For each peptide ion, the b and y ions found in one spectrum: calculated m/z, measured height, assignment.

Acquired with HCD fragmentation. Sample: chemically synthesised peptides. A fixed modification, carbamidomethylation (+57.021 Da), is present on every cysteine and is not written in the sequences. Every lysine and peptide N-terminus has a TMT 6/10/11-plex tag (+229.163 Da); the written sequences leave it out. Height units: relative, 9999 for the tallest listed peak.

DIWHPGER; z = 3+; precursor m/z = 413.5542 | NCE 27
175.119  900 y(1)
229.622  2800 y(4) 2+
298.151  700 y(5) 2+
304.162  100 y(2)
345.197  1300 b(1)
361.183  1100 y(3)
391.213  1300 b(4) 2+
447.733  100 y(7) 2+
458.236  9999 y(4)
532.772  100 b(7) 2+
595.295  500 y(5)
644.361  2900 b(3)
781.419  500 b(4)

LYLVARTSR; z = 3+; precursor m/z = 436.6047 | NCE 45
175.119  5698 y(1)
260.154  100 y(4) 2+
262.151  1100 y(2)
343.254  9999 b(1)
363.199  1500 y(3)
401.748  300 y(7) 2+
483.280  700 y(8) 2+
506.318  8500 b(2)
590.337  200 y(5)
619.402  2400 b(3)
689.405  200 y(6)
718.470  400 b(4)
789.507  100 b(5)
802.489  200 y(7)
965.553  100 y(8)

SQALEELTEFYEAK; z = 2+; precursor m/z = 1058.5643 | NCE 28
317.202  3200 b(1)
376.276  7001 y(1)
445.261  5097 b(2)
447.313  9901 y(2)
516.298  6098 b(3)
576.355  5000 y(3)
629.382  6801 b(4)
739.419  5698 y(4)
758.425  7299 b(5)
886.487  7499 y(5)
887.467  9999 b(6)
1000.551  7597 b(7)
1015.530  4099 y(6)
1101.599  3601 b(8)
1116.578  8398 y(7)
1229.661  5000 y(8)
1230.641  6601 b(9)
1358.704  4299 y(9)
1377.710  3701 b(10)
1487.747  4499 y(10)
1540.773  1999 b(11)
1600.831  1899 y(11)
1669.816  2900 b(12)
1671.868  1500 y(12)
1740.853  800 b(13)

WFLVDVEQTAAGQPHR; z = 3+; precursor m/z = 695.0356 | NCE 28
175.119  1400 y(1)
297.659  200 y(5) 2+
312.178  200 y(2)
333.178  600 y(6) 2+
368.696  800 y(7) 2+
409.231  5000 y(3)
416.250  200 b(1)
419.220  1000 y(8) 2+
483.249  800 y(9) 2+
537.289  800 y(4)
547.771  600 y(10) 2+
563.318  800 b(2)
594.311  5200 y(5)
597.305  400 y(11) 2+
665.348  9999 y(6)
676.402  2800 b(3)
736.385  5200 y(7)
775.470  2600 b(4)
837.433  3601 y(8)
890.497  5000 b(5)
954.994  400 b(15) 2+
965.491  1400 y(9)
989.566  2600 b(6)
1094.534  600 y(10)
1118.608  1999 b(7)
1246.667  400 b(8)

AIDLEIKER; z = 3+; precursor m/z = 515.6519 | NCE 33
175.119  1999 y(1)
301.207  500 b(1)
387.755  1999 y(4) 2+
414.291  500 b(2)
452.277  100 y(5) 2+
508.819  9999 y(6) 2+
529.318  5400 b(3)
566.332  400 y(7) 2+
621.397  1300 b(7) 2+
622.874  600 y(8) 2+
642.402  900 b(4)
685.918  3701 b(8) 2+
771.445  1800 b(5)

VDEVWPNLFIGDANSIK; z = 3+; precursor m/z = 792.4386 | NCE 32
329.239  300 b(1)
376.276  4699 y(1)
444.266  800 b(2)
489.360  2099 y(2)
523.806  300 y(8) 2+
573.308  900 b(3)
576.392  1899 y(3)
672.377  4899 b(4)
690.435  3401 y(4)
761.472  1300 y(5)
858.456  9999 b(5)
876.499  1200 y(6)
933.520  6201 y(7)
1046.604  1500 y(8)
1069.552  2300 b(7)
1182.636  1500 b(8)
1193.673  1000 y(9)
1329.704  700 b(9)

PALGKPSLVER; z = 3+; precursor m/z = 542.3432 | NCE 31
175.119  9301 y(1)
304.162  300 y(2)
350.703  100 y(6) 2+
398.260  1100 b(2)
403.230  200 y(3)
463.315  5497 b(5) 2+
511.344  1000 b(3)
516.314  100 y(4)
529.332  400 y(7) 2+
555.358  1700 b(7) 2+
557.843  1800 y(8) 2+
568.366  200 b(4)
611.900  4399 b(8) 2+
614.385  1300 y(9) 2+
649.903  1200 y(10) 2+
661.434  4099 b(9) 2+
700.399  2199 y(6)
725.955  9999 b(10) 2+
1114.678  200 y(8)
1222.792  100 b(8)
1298.799  100 y(10)

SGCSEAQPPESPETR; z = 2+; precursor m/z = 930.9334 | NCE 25
589.294  5000 y(5)
912.442  7499 y(8)
949.425  9999 b(7)
1272.573  2500 b(10)

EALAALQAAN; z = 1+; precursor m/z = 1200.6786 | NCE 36
133.061  200 y(1)
359.213  2600 b(1)
430.250  5200 b(2)
543.334  6801 b(3)
614.371  9999 b(4)
685.408  9999 b(5)
798.492  4099 b(6)
926.551  3100 b(7)
997.588  1100 b(8)
1068.625  200 b(9)

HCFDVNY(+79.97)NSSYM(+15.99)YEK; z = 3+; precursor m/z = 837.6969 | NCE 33
264.134  200 b(2) 2+
367.229  1400 b(1)
376.276  6801 y(1)
395.181  3100 b(4) 2+
408.212  900 y(4) 2+
444.715  1100 b(5) 2+
489.744  400 y(5) 2+
501.737  3701 b(6) 2+
505.318  6298 y(2)
527.260  1100 b(2)
623.252  5698 b(7) 2+
668.382  9999 y(3)
674.328  1100 b(3)
680.273  2199 b(8) 2+
723.789  1800 b(9) 2+
789.355  4899 b(4)
815.417  3401 y(4)
888.424  3100 b(5)
978.480  1100 y(5)
1002.466  2800 b(6)
1065.512  1000 y(6)
1152.544  500 y(7)
1245.496  1200 b(7)
1359.539  800 b(8)